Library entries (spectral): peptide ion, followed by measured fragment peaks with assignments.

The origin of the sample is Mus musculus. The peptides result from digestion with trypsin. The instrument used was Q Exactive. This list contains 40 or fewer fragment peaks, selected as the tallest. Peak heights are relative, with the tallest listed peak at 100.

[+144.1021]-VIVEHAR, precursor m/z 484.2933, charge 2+
110.071 30 immonium H
145.108 42 whole tag
158.093 7 y1-NH3
175.119 55 y1
209.103 11 int(HA)
213.160 5 int(IV)
216.182 16 a1
244.178 28 b1
246.156 11 y2
249.098 6 int(EH-H2O)
267.109 11 int(EH)
270.654 5
284.652 4
291.215 7
338.146 6 int(EHA)
357.262 18 b2
361.720 11 b5++
366.190 19 y3-NH3
383.215 39 y3
413.227 5
445.290 6
456.331 13 b3
479.262 6 int(IVEH)
495.231 7 y4-NH3
512.258 18 y4
550.296 5
550.336 4
568.295 5
569.315 5
578.331 5
585.374 25 b4
594.300 7 y5-NH3
611.326 38 y5
649.368 5
707.385 8 y6-NH3
724.411 80 y6
769.432 4
806.454 9
823.479 100
825.472 5
Probability: 99%

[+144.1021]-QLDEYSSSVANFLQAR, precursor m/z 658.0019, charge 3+
110.071 5
120.081 15 immonium F
136.076 60 immonium Y
145.108 6 whole tag
157.061 6
158.092 6 y1-NH3
159.113 7
175.119 25 y1
186.087 9 int(AN)
226.082 8
234.123 7 int(NF-CO)
246.156 11 y2
262.118 6 int(NF)
273.168 16 b1
333.155 12 int(ANF)
357.188 8 y3-NH3
374.215 22 y3
386.252 11 b2
401.218 5
440.712 13
487.299 33 y4
501.279 50 b3
602.327 7 a4
630.322 100 b4
634.367 26 y5
731.384 7 y6-NH3
748.410 51 y6
765.390 10 a5
793.385 50 b5
802.421 12 y7-NH3
819.447 75 y7
862.407 18 b6-H2O
880.417 12 b6
918.516 12 y8
931.427 7
949.439 14 b7-H2O
1005.548 8 y9
1018.460 16
1036.471 22 b8-H2O
1092.581 6 y10
Probability: 99%

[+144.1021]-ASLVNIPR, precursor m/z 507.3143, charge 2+
110.071 22
120.081 5
136.076 5
145.108 17 whole tag
158.092 6 y1-NH3
175.119 24 y1
188.151 10 a1
201.123 4 int(SL)
216.146 8 b1
253.093 5
255.145 30 y2-NH3
272.136 7
272.172 17 y2
289.162 4
291.215 22
303.178 9 b2
377.204 4
388.231 7
388.268 9 a3
391.743 4
414.234 4 int(SLVN)
416.263 17 b3
452.209 4
498.309 6 precursor-H2O++
499.298 13 y4
501.315 13
515.331 14 b4
566.252 8
598.367 19 y5
616.341 13
629.374 30 b5
649.289 9
667.300 5
699.380 4
711.452 10 y6
742.458 6 b6
753.401 8
798.484 52 y7
851.510 4
869.520 100
Probability: 99%

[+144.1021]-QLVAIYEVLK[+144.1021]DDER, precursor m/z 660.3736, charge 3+
110.071 10
120.081 18
136.076 37 immonium Y
145.108 21 whole tag
159.092 9
175.119 41 y1
185.164 8
214.155 9
227.102 8
242.150 9
245.173 8 a1
273.167 24 b1
284.196 11 int(LVA)
291.215 26
301.139 9
304.161 100 y2
386.252 18 b2
404.298 13
419.189 18 y3
429.782 9
485.321 23 b3
490.261 23
556.359 35 b4
563.332 11
630.360 9
655.841 9 y9++
669.440 19 b5
712.382 8 y10++
747.901 10 y11++
775.395 19
804.401 27
806.411 14 y5
858.556 12
903.471 11
919.490 14 y6
1007.520 8
1018.566 9 y7
1147.609 11 y8
1310.669 21 y9
1494.796 10 y11
Probability: 99%